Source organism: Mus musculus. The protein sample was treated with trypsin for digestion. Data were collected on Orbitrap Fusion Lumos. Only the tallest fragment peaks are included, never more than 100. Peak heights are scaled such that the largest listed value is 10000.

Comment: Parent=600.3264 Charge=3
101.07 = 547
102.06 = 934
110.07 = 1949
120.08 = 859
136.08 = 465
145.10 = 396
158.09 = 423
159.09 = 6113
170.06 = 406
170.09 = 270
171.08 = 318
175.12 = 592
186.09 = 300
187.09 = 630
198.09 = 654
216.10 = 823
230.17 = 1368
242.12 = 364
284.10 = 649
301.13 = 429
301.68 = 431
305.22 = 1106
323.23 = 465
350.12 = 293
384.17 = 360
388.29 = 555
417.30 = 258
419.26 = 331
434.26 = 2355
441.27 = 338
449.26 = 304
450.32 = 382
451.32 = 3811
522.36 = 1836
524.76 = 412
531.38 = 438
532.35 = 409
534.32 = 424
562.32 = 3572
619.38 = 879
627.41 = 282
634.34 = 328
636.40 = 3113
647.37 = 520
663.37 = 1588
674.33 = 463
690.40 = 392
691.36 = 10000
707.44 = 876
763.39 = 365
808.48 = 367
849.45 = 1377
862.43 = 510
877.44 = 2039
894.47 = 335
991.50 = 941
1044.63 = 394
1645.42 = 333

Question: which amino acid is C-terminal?
That is lysine (K).

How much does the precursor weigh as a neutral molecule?
In daltons, 1797.957, from (m/z − 1.00728) × 3.

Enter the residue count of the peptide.
Number of residues: 10.

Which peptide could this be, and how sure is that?
[TMTpro]-EQEWNTANAK[TMTpro]
ID confidence: very high
Other possibilities: none in contention

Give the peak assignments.
101.07 immonium Q | 102.06 immonium E | 158.09 internal AN-CO | 159.09 immonium W | 186.09 internal AN | 198.09 internal NT-H2O | 216.10 internal NT | 301.13 internal WN | 305.22 intact tag | 434.26 b1 | 451.32 y1 | 522.36 y2 | 534.32 a2 | 562.32 b2 | 619.38 y3-NH3 | 636.40 y3 | 663.37 a3 | 674.33 b3-NH3 | 691.36 b3 | 707.44 y4 | 808.48 y5 | 849.45 a4 | 877.44 b4

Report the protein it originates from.
RAB7A-interacting MON1-CCZ1 complex subunit 1 (Rimoc1, Q8BR90), residues 274 to 283.

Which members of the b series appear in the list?
b1, b2, b3 and b4.

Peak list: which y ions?
y1, y2, y3, y4 and y5.

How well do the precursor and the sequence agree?
Theoretical m/z = 600.3242, thus error = +3.7 ppm.